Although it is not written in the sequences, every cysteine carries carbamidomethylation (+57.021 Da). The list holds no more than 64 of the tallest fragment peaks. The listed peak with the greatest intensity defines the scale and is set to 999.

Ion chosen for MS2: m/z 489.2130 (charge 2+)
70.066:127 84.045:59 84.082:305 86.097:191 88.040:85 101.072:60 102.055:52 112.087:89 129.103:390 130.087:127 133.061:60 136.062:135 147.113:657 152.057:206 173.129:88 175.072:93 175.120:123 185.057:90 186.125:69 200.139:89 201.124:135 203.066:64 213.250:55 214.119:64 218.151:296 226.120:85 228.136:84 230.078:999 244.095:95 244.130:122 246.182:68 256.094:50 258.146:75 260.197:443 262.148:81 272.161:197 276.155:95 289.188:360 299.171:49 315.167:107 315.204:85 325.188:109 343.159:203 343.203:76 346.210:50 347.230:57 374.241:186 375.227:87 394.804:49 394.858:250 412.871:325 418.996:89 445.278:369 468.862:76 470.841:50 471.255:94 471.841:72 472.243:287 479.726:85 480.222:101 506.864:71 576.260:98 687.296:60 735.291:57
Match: DSAQDDQAK
Reliability: high
Other contenders: n/a
Elemental formula: C37H60N12O19; Theoretical neutral mass: 976.4098 Da; Matched intensity: 28%; Bonds covered: 5 of 8; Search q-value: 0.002; Source protein: Protein flightless-1 homolog (FLII, Q13045); Position in protein: 435-443; Neutral mass: 976.411 Da
Peak identities: 147.11 (y1), 129.10 (y1-H2O), 84.08 (Imm-K-NH3), 218.15 (y2), 201.12 (y2-NH3), 130.09 (y1-NH3), 576.26 (y5), 175.07 (a2), 185.06 (b2-H2O), 200.14 (y2-H2O), 88.04 (a1), 203.07 (b2), 101.07 (Imm-Q), 687.30 (y6-NH3), 84.05 (Imm-Q-NH3), 256.09 (b3-H2O), 346.21 (y3)

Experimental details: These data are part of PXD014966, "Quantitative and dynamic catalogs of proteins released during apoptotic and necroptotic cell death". The sample material stems from Homo sapiens. Conditions of this sample: time: 3 h; method: label-free. Proteolysis: trypsin. Fragmentation type: HCD.